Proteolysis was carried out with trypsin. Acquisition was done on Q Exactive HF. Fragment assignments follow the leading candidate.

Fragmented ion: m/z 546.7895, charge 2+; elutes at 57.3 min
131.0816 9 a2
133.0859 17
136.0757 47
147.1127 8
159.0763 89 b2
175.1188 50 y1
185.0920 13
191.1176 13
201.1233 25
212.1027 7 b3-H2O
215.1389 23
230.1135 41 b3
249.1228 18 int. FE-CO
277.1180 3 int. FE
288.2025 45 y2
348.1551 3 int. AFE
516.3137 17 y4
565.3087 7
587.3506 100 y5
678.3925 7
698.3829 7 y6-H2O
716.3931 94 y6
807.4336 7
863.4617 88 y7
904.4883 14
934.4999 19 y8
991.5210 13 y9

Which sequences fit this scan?
TGAFEAVELR - 99%